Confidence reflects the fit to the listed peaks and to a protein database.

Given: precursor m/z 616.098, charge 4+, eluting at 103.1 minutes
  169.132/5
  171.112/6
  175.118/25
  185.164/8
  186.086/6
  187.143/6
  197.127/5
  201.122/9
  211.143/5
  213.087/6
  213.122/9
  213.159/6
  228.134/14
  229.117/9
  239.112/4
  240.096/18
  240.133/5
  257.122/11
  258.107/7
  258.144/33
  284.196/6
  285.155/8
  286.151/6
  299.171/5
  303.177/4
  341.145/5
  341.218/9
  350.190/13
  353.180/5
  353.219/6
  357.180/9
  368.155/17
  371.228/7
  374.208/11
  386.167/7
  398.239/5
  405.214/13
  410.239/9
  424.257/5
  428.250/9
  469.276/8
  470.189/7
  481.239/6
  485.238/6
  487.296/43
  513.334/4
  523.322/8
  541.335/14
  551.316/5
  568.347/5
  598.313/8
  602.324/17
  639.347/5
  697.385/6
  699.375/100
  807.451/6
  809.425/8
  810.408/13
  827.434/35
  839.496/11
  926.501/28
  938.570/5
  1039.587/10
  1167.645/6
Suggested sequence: SAVLGLLNAVVEQQLVQPDLAQR (prob. 99%)
Calculated monoisotopic mass: 2460.3700 Da | Share of listed intensity explained: 85% | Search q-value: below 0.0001 | Protein's organism: Nitrospira moscoviensis | Neutral mass: 2460.363 Da | Order not fixed by the main ion series: S1-V3, L7-A9, V11-Q13
Peaks accounted for: 699.375: y6+, 487.296: y4+, 827.434: y7+, 258.144: b3+, 926.501: y8+, 175.118: y1+, 240.096: int EQ-H2O, 602.324: y5+, 368.155: int EQQ-H2O, 541.335: b6+, 228.134: int LN, 810.408: y7-NH3+, 350.190: y6++, 405.214: y7-H2O++, 257.122: int QQ, 839.496: b9+, 374.208: y3+, 1039.587: y9+, 428.250: b5+, 341.218: int LLN, 229.117: int VE, 410.239: b5-H2O+, 201.122: int VE-CO, 185.164: int VL-CO, 523.322: b6-H2O+, 285.155: int NAV, 469.276: int QQLV, 809.425: y7-H2O+, 371.228: b4+, 258.107: int EQ, 386.167: int EQQ, 186.086: int NA, 286.151: y2-NH3+, 213.159: int VL, 213.087: int PD, 353.219: b4-H2O+, 1167.645: y10+, 284.196: int AVL, 171.112: int AV, 639.347: y11-H2O++, 341.145: int QPD, 299.171: int LNA, 240.133: b3-H2O+, 938.570: b10+, 398.239: int GLLN, 303.177: y2+

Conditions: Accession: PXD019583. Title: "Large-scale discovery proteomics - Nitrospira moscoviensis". The sample analysed here came from Nitrospira moscoviensis. Sample details: run type: fraction series; strain: M-1; genome: NZ_CP011801.1; material: cells; medium: NOB mineral salts medium with nitrite; setting: membrane bioreactor, steady state; extract: soluble protein fraction, high pH reversed-phase fractionated; fraction: high pH fraction 8. Digestion enzyme: trypsin. Analysis was carried out on Q Exactive.